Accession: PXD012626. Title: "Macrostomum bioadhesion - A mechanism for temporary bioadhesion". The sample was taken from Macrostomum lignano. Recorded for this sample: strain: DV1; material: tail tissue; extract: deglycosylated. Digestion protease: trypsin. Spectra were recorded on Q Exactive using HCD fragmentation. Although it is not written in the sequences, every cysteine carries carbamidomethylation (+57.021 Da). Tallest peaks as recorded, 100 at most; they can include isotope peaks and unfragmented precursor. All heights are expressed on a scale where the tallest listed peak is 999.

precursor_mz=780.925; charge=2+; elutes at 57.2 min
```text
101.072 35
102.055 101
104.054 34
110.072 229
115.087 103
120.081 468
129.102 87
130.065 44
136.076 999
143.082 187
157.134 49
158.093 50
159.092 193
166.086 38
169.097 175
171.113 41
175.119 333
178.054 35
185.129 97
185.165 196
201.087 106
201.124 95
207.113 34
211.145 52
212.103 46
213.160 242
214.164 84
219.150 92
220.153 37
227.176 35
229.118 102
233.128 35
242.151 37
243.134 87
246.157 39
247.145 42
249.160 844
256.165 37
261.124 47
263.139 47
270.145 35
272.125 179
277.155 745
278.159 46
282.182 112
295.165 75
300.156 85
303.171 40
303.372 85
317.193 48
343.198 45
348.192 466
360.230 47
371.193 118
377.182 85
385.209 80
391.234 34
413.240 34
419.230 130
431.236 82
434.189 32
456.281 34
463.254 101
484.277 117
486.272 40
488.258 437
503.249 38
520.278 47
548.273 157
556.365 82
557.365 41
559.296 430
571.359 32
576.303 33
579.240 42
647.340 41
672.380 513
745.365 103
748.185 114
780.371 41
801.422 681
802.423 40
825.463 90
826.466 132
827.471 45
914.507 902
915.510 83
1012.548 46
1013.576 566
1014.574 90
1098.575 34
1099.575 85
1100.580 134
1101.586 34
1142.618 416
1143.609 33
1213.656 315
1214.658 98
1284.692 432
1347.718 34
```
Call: YLAAEVLELAGNAAR [confident]
Mods: none | Formula: C69H113N19O22 | Monoisotopic mass: 1559.8308 Da | Explained intensity: 74% | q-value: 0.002 | Precursor neutral mass: 1559.835 Da
Annotation: 175.119 is y1, 246.157 is y2, 317.193 is y3, 431.236 is y4, 488.258 is y5, 559.296 is y6, 672.380 is y7, 801.422 is y8, 914.507 is y9, 1013.576 is y10, 1142.618 is y11, 1213.656 is y12, 1284.692 is y13, 277.155 is b2, 348.192 is b3, 419.230 is b4, 548.273 is b5, 647.340 is b6, 158.093 is y1-NH3, 249.160 is a2, 391.234 is a4, 520.278 is a5, 115.087 is int AA-CO, 143.082 is int AA, 157.134 is int LA-CO, 185.129 is int LA, 185.165 is int VL-CO, 201.087 is int AE, 201.124 is int EV-CO, 213.160 is int VL, 229.118 is int EV, 242.151 is int LAG, 243.134 is int LE, 256.165 is int LAA, 272.125 is int AAE, 300.156 is int AEV, 371.193 is int AAEV, 385.209 is int LAAE, 413.240 is int AEVL, 102.055 is E immonium, 136.076 is Y immonium, 214.164 is int VL isotope, 278.159 is b2 isotope, 802.423 is y8 isotope, 915.510 is y9 isotope, 1014.574 is y10 isotope, 1214.658 is y12 isotope